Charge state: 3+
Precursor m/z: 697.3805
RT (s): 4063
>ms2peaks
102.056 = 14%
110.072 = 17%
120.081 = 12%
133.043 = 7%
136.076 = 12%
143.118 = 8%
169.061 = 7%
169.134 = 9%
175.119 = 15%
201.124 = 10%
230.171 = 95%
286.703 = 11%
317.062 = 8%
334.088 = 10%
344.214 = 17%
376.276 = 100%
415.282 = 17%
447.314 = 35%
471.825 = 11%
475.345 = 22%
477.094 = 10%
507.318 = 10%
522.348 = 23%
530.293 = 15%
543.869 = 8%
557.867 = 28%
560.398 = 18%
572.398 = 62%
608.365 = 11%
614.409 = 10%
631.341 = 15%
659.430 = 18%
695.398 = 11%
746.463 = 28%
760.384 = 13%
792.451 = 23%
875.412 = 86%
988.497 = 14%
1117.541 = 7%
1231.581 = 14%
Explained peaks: y1 at 376.276, y2 at 475.345, y3 at 572.398, y3^2+ at 286.703, y4 at 659.430, y5 at 746.463, y10^2+ at 608.365, b1 at 344.214, b2 at 530.293, b3 at 631.341, b4 at 760.384, b5 at 875.412, b6 at 988.497, b7 at 1117.541, b9 at 1231.581, int(IS) at 201.124, immonium E at 102.056, tag ion at 230.171
Candidate: (tmt)-NWTEDIEGGISSPVK(tmt), probability 99%
PTMs: a TMT 6/10/11-plex tag on the N-terminus and a TMT 6/10/11-plex tag on K15
Precursor error: +4.8 ppm
Intensity explained: 64%
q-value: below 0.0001
Source protein: Nuclear factor 1 C-type (Nfic, P70255)
Residues: 312-326
Species: Mus musculus
Precursor neutral mass: 2089.120 Da

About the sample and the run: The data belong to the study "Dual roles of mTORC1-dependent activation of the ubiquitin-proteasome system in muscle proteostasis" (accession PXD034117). Origin (species): Mus musculus. Gastrocnemius or tibialis anterior lysed in SDC, trypsin digested, TMT 10-plex labeled, high-pH fractionated into 12 fractions; nanoLC (EASY-nLC 1000, C18, 90 min gradient) on Q Exactive HF, HCD. Conditions of this sample: material: skeletal muscle. The digest was prepared with trypsin. Spectrometer: Q Exactive HF.